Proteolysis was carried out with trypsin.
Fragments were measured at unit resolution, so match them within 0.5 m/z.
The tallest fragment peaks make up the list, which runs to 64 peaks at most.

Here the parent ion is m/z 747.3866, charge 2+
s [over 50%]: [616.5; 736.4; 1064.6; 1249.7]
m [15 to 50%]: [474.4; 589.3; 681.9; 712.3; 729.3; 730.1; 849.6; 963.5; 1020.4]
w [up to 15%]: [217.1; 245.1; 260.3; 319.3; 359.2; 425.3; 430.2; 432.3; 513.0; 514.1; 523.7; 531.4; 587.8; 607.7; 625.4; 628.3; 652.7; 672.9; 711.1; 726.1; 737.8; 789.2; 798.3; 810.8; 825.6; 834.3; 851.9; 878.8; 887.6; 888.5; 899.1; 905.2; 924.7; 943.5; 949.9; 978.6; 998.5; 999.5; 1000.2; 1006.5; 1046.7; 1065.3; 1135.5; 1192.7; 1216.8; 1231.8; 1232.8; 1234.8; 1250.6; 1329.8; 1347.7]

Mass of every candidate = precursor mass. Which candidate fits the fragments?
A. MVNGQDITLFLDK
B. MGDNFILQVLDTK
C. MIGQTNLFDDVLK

Candidate C. The number of matched b and y ions is 6 for A, 2 for B and 21 for C.

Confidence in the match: 0.99
Fragment ions:
- 260.3: y2
- 359.2: y3
- 474.4: y4
- 589.3: y5
- 736.4: y6
- 849.6: y7
- 425.3: y7++
- 963.5: y8
- 1064.6: y9
- 1192.7: y10
- 1249.7: y11
- 625.4: y11++
- 681.9: y12++
- 245.1: b2
- 430.2: b4
- 531.4: b5
- 1020.4: b9
- 1135.5: b10
- 1234.8: b11
- 1347.7: b12
- 1046.7: y9-H2O
- 616.5: y11-H2O++
- 672.9: y12-H2O++
- 628.3: b6-NH3
- 887.6: b8-H2O
- 888.5: b8-NH3
- 1329.8: b12-H2O
- 217.1: a2
- 1250.6: y11 isotope